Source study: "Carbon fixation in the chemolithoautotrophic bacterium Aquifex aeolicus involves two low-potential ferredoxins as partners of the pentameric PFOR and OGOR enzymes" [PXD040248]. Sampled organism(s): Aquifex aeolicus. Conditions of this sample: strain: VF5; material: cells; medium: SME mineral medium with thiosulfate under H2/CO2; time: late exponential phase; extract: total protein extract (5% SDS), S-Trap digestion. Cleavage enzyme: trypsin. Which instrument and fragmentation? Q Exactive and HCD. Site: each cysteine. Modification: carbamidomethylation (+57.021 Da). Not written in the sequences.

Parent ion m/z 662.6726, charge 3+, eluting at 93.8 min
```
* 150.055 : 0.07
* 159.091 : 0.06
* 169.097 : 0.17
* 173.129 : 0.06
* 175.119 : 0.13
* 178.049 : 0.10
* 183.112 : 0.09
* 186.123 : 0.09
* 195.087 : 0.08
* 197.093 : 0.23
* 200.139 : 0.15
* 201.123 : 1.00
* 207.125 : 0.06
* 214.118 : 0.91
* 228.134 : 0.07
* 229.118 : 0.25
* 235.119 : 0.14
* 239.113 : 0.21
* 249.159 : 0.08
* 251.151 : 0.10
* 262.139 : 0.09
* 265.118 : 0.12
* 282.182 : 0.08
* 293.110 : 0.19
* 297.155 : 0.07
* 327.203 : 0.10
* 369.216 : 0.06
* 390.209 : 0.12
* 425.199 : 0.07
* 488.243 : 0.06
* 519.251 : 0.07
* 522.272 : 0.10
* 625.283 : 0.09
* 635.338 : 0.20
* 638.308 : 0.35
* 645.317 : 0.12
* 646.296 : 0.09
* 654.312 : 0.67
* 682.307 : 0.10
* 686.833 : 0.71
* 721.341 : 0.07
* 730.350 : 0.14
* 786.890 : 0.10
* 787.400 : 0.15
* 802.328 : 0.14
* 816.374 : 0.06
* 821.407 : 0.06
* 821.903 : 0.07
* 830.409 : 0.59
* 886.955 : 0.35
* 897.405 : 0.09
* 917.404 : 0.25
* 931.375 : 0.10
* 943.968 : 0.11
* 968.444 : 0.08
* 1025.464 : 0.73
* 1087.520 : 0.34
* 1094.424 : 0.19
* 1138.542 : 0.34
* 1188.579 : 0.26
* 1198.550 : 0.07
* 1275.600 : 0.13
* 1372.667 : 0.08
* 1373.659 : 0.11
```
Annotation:
mz,ion
175.119,y1 +R
390.209,y3 +SQ
519.251,y4 +E
682.307,y5 +Y
897.405,y7 +NT
968.444,y8 +A
1025.464,y9 +G
1138.542,y10 +I
1275.600,y11 +H
638.308,y11(2+)
1372.667,y12 +P
686.833,y12(2+)
730.350,y13(2+) +S
786.890,y14(2+) +L
830.409,y15(2+) +S
886.955,y16(2+) +I
943.968,y17(2+) +N
214.118,b2 +VN
327.203,b3 +I
721.341,y13-18(2+)
821.407,y15-18(2+)
821.903,y15-17(2+)
197.093,b2-17
186.123,a2
173.129,int IS-28
183.112,int IS-18
200.139,int NI-28
201.123,int IS
207.125,int PH-28
228.134,int NI
235.119,int PH
251.151,int HI
265.118,int TY
1373.659,y12 13C
Proposed sequence: VNISLSPHIGANTYESQR [99%]
Calculated mass: 1984.9967 Da | Share of listed intensity explained: 63% | Backbone bonds with an ion: 15 of 17 | Source protein: D-3-phosphoglycerate dehydrogenase (serA, O67741) | Protein positions: 279-296 | Order not shown by the fragments: N12-T13, S16-Q17